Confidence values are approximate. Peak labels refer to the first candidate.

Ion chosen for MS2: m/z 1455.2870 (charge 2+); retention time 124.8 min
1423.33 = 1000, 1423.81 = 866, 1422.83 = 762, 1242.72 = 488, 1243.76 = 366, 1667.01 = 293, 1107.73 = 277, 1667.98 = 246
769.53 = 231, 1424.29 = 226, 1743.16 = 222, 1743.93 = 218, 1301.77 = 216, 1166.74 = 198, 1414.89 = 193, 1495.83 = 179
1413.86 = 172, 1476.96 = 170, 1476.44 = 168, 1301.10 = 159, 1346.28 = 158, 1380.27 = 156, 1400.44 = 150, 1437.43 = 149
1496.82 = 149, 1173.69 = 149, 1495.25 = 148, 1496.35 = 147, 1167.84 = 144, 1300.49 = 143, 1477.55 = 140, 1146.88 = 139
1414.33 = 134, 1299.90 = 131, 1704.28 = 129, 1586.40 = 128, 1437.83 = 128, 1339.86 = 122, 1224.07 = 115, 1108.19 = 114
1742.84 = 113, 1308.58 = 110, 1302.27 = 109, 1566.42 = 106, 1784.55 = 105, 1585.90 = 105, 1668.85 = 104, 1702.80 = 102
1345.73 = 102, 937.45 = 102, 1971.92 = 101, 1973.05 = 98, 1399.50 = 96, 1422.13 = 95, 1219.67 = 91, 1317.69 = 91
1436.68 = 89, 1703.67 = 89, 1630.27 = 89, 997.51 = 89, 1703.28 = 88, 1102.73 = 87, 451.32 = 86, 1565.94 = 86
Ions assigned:
451.32: y1
1166.74: y7
1495.83: y10
769.53: b4
1242.72: b8
1414.89: b10
1743.93: b13
1173.69: b18++
1167.84: y7 13C
1243.76: b8 13C
Assignment: [iTRAQ8plex]-IITHPNFN[Deamidated]GN[Deamidated]TLDNDIM[Oxidation]LIK[iTRAQ8plex]
Assignment confidence: 45%
Could also be: [iTRAQ8plex]-IITHPNFNGN[Deamidated]TLDNDIM[Oxidation]LIK[iTRAQ8plex] as its M+1 isotope - 10%; [iTRAQ8plex]-IITHPN[Deamidated]FN[Deamidated]GNTLDNDIM[Oxidation]LIK[iTRAQ8plex] - 5%; [iTRAQ8plex]-IITHPNFN[Deamidated]GNTLDN[Deamidated]DIM[Oxidation]LIK[iTRAQ8plex] - 5%; other - 35%

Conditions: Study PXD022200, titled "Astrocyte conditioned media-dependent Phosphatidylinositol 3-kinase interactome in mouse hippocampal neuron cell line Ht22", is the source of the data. Organism of origin: Mus musculus. Sample details: strain: Ht22; material: cells; extract: PI3K p85 immunoprecipitate; mixed channels: astrocyte conditioned media x3, cell-free media x3, blocking-peptide negative control. Protein cleavage by trypsin. Precursors were fragmented using CID; instrument: Orbitrap Fusion. Fragments were measured at unit resolution, so match them within 0.5 m/z.